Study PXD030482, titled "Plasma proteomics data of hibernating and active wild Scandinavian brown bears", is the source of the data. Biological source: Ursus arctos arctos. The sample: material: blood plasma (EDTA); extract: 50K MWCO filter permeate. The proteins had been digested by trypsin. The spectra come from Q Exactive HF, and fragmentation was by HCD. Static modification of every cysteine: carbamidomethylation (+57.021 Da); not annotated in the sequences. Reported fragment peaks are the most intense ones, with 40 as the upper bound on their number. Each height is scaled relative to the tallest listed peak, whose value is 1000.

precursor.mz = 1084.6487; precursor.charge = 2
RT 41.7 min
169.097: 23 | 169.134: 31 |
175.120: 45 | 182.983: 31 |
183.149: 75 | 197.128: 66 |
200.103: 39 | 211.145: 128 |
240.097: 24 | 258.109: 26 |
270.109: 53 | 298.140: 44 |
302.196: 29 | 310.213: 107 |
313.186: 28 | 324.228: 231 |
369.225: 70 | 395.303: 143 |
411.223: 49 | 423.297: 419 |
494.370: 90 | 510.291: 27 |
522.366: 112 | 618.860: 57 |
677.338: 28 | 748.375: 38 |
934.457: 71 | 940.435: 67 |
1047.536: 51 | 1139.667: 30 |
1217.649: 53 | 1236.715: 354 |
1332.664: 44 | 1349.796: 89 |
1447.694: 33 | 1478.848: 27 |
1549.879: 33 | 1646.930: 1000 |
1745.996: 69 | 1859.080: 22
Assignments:
ion	m/z
y15	1646.930
b4	423.297
y11	1236.715
internal-PIL	324.228
a4	395.303
internal-PI	211.145
b5	522.366
b3	310.213
a5	494.370
y12	1349.796
internal-PI-CO	183.149
y3	369.225
y16	1745.996
b2	197.128
y11++	618.860
internal-PAEL	411.223
y1	175.120
internal-PAE	298.140
y14	1549.879
a2	169.134
y10	1139.667
y13	1478.848
internal-PA	169.097
y17	1859.080
Proposed peptides:
1. VPILVPAELPPNVTVFIPPR (0.99)
Modified residues: none
Elemental formula: C105H170N24O25
Theoretical neutral mass: 2167.2769 Da
Explained intensity: 84%
Cleavages seen: 11 of 19
Precursor neutral mass: 2167.283 Da